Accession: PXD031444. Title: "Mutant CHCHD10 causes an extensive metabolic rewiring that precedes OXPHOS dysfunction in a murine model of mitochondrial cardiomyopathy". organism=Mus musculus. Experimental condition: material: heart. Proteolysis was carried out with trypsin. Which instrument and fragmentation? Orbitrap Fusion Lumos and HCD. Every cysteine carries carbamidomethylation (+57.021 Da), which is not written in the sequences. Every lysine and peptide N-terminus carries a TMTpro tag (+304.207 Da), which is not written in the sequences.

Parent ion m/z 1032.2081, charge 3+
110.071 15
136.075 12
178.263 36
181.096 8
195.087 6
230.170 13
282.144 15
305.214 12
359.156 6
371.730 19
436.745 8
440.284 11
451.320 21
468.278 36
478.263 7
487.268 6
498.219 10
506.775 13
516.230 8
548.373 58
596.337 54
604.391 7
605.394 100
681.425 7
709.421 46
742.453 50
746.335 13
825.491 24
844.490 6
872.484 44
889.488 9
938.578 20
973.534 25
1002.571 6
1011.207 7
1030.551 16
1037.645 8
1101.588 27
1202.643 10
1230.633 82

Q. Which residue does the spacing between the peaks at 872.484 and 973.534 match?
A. The separation is 101.050, consistent with threonine (T) at residue mass 101.048.

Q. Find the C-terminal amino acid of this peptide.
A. K, that is, lysine.

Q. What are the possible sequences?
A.
  YQLYTGAEPTTSEFTVLM[Oxidation]HGPK, firm

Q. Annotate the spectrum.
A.
| m/z | ion |
|---|---|
| 451.32 | y1 |
| 548.37 | y2 |
| 605.39 | y3 |
| 742.45 | y4 |
| 371.73 | y4^2 |
| 889.49 | y5 |
| 1002.57 | y6 |
| 468.28 | b1 |
| 596.34 | b2 |
| 709.42 | b3 |
| 872.48 | b4 |
| 973.53 | b5 |
| 1030.55 | b6 |
| 1101.59 | b7 |
| 1230.63 | b8 |
| 825.49 | y5-CH4SO |
| 938.58 | y6-CH4SO |
| 1037.65 | y7-CH4SO |
| 440.28 | a1 |
| 681.43 | a3 |
| 844.49 | a4 |
| 1202.64 | a8 |
| 195.09 | int HG |
| 359.16 | int TGAE |
| 516.23 | int PTTSE |
| 110.07 | imm(H) |
| 136.08 | imm(Y) |
| 305.21 | cleaved tag |

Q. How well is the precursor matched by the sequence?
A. A theoretical m/z of 1032.2065 puts the error at +1.5 ppm.

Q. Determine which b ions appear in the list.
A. b1, b2, b3, b4, b5, b6, b7 and b8.